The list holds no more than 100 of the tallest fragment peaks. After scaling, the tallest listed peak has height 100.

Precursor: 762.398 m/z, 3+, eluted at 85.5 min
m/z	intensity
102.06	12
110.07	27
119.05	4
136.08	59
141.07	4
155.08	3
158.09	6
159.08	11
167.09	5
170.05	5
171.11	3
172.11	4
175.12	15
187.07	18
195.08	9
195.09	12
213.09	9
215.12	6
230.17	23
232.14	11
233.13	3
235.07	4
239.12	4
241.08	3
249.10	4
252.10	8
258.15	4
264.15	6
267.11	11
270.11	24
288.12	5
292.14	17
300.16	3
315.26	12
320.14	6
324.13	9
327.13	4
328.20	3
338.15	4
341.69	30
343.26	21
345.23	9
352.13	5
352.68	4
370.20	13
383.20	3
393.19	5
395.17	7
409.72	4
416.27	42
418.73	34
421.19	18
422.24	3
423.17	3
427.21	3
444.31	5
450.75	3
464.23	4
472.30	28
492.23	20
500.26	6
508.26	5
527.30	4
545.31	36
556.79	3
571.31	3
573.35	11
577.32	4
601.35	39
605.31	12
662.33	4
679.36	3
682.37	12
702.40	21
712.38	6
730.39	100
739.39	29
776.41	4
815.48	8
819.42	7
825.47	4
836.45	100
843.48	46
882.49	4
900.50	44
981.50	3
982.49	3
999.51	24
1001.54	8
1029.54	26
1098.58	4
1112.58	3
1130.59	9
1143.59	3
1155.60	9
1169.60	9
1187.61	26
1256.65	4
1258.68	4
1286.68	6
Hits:
- [+229.1629]-IEEELGETGVYPGHEALGR [very strong]
Modified residues: a TMT 6/10/11-plex tag on the N-terminus; Formula: C97[13C]4H158N25[15N]O34; Monoisotopic mass: 2284.1538 Da; Explained intensity: 91%; Backbone bonds with an ion: 18 of 18; Precursor neutral mass: 2284.172 Da; Order taken from the database: none
Annotated peaks: {"y1": 175.12, "y2": 232.14, "y3": 345.23, "y4": 416.27, "y5": 545.31, "y6": 682.37, "y6++": 341.69, "y7": 739.39, "y7++": 370.20, "y8": 836.45, "y8++": 418.73, "y9": 999.51, "y9++": 500.26, "y10": 1098.58, "y11": 1155.60, "y12": 1256.65, "b1": 343.26, "b2": 472.30, "b3": 601.35, "b4": 730.39, "b5": 843.48, "b6": 900.50, "b7": 1029.54, "b8": 1130.59, "b9": 1187.61, "b10": 1286.68, "y1-NH3": 158.09, "y2-NH3": 215.12, "y3-NH3": 328.20, "y5-H2O": 527.30, "y8-NH3": 819.42, "y8-H2O++": 409.72, "y9-H2O": 981.50, "y9-NH3": 982.49, "b4-H2O": 712.38, "b5-H2O": 825.47, "b6-H2O": 882.49, "b8-H2O": 1112.58, "b9-H2O": 1169.60, "a1": 315.26, "a2": 444.31, "a3": 573.35, "a4": 702.40, "a5": 815.48, "a7": 1001.54, "a10": 1258.68, "int. TG-H2O": 141.07, "int. PG": 155.08, "int. TG": 159.08, "int. GH-CO": 167.09, "int. LG": 171.11, "int. GE": 187.07, "int. GH": 195.09, "int. HE-CO": 239.12, "int. HE-H2O": 249.10, "int. TGV": 258.15, "int. HE": 267.11, "int. GET-H2O": 270.11, "int. GET": 288.12, "int. PGH": 292.14, "int. ELG": 300.16, "int. HEA-H2O": 320.14, "int. GHE": 324.13, "int. HEA": 338.15, "int. GHEA": 395.17, "int. PGHE": 421.19, "int. PGHEA": 492.23, "int. PGHEAL": 605.31, "imm. E": 102.06, "imm. H": 110.07, "imm. Y": 136.08, "cleaved tag": 230.17}

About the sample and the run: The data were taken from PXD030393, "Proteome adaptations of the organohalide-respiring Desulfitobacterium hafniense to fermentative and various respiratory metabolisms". Sample source (organism): Desulfitobacterium hafniense DCB-2. Sample conditions: strain: DCB-2; material: cells; extract: OFF-Gel peptide fraction; fraction: 01. The protease used was trypsin. The fragmentation method was HCD, and the measurements were made on Orbitrap Fusion Lumos.